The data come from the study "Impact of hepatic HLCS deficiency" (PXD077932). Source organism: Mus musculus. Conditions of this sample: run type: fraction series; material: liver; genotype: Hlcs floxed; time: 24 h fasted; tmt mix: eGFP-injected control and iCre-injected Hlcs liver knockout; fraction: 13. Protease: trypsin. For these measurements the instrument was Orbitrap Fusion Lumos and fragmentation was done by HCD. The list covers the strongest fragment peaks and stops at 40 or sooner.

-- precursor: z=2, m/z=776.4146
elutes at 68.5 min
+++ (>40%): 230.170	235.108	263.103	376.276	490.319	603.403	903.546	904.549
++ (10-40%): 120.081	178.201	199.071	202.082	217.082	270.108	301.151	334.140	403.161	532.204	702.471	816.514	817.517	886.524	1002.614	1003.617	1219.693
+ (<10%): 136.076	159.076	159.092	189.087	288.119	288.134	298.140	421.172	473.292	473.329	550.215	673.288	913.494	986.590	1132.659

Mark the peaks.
[(376.28, "y1"), (490.32, "y2"), (603.40, "y3"), (702.47, "y4"), (816.51, "y5"), (903.55, "y6"), (1002.61, "y7"), (263.10, "b2"), (334.14, "b3"), (421.17, "b4"), (550.22, "b5"), (473.29, "y2-NH3"), (886.52, "y6-NH3"), (403.16, "b4-H2O"), (532.20, "b5-H2O"), (235.11, "a2"), (159.08, "int. AS"), (189.09, "int. SE-CO"), (199.07, "int. SE-H2O"), (202.08, "int. SN"), (217.08, "int. SE"), (270.11, "int. ASE-H2O"), (288.12, "int. ASE"), (301.15, "int. VSN"), (120.08, "Imm-F"), (230.17, "tag ion"), (817.52, "y5 isotope")]

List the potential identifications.
1) DFASEVSNVLNK[+229.1629] (prob. 0.99)

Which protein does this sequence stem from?
Signal transducing adapter molecule 1 (Stam, P70297), residues 88 to 99.

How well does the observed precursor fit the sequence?
From the calculated m/z, 776.4144, an error of +0.2 ppm follows.